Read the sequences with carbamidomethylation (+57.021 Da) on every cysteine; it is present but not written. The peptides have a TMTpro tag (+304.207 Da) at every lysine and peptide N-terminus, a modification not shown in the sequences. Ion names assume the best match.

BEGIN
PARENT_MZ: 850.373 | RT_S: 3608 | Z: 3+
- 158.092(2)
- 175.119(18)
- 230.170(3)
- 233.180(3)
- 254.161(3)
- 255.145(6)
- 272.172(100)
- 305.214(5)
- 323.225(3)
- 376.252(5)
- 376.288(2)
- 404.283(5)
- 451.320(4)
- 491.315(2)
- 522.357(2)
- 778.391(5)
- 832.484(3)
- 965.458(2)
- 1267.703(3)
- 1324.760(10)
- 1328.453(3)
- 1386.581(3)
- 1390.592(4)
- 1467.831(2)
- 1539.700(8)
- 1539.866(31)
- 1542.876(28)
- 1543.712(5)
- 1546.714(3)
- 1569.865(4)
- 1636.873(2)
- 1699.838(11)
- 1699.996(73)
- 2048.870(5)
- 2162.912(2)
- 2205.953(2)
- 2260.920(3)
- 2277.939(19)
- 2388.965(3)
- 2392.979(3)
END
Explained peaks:
  175.119 y1 +R
  272.172 y2 +P
  404.283 b1 +V
  491.315 b2 +S
  1546.714 b11
  2048.870 b15
  2162.912 b16 +N
  2277.939 b17 +D
  158.092 y1-17
  254.161 y2-18
  255.145 y2-17
  2260.920 b17-17
  376.288 a1
  305.214 intact tag
Plausible peptides:
#1 VSVCAETFNPDEEEDNDPR and a sodium ion in place of a proton (+21.982 Da), position not fixed by the fragments | weak, 40%

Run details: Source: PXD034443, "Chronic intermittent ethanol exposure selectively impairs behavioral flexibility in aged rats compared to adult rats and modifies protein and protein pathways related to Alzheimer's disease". The sample is from Rattus norvegicus. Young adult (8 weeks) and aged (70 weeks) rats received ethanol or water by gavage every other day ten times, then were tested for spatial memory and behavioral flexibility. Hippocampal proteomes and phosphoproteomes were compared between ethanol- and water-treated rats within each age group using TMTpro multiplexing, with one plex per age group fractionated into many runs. Conditions of this sample: material: hippocampus; time: aged (70 weeks old at start); tmt mix: ethanol gavage and water gavage rats; fraction: 8. Proteins were subjected to digestion with trypsin. Instrument = Q Exactive HF.